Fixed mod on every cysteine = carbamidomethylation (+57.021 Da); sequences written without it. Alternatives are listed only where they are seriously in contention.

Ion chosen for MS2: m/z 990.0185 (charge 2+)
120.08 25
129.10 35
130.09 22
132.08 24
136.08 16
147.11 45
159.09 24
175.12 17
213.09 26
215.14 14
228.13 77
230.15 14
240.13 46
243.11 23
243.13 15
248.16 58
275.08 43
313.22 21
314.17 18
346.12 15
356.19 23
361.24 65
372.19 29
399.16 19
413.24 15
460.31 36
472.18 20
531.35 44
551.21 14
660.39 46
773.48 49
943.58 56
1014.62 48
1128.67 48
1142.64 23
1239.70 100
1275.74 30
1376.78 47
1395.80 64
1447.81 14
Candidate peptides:
#1 GSLNCATFNAGIIEAVLTK (prob. 99%)
Mods: only the fixed ones
Chemical formula: C86H143N23O28S
Theoretical neutral mass: 1978.0194 Da
Explained intensity: 73%
Measured neutral mass: 1978.022 Da
Order taken from the database: G1-N4, G11-I12
Peak identities: 228.13 -> internal LN | 361.24 -> y3 | 248.16 -> y2 | 943.58 -> y9 | 773.48 -> y7 | 1014.62 -> y10 | 1128.67 -> y11 | 1376.78 -> y13 | 240.13 -> b3-18 | 660.39 -> y6 | 147.11 -> y1 | 531.35 -> y5 | 275.08 -> internal NC | 460.31 -> y4 | 129.10 -> y1-18 | 1275.74 -> y12 | 372.19 -> b4 | 120.08 -> imm F | 356.19 -> internal NAGI | 243.11 -> internal NAG | 130.09 -> y1-17 | 314.17 -> internal IEA | 413.24 -> internal GIIE | 346.12 -> internal NCA | 243.13 -> internal IE | 1447.81 -> y14 | 230.15 -> a3 | 215.14 -> internal LT

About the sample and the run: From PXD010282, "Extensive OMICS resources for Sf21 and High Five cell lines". The study covers Spodoptera frugiperda and Trichoplusia ni. Experimental condition: strain: Sf21; material: cells; extract: tryptic peptides, high pH reversed-phase prefractionated; method: MaxQuant Andromeda peak list, HCD FTMS. Proteins were subjected to digestion with trypsin. The peak lists were processed by MaxQuant, which moves fragments of known charge to their 1+ m/z.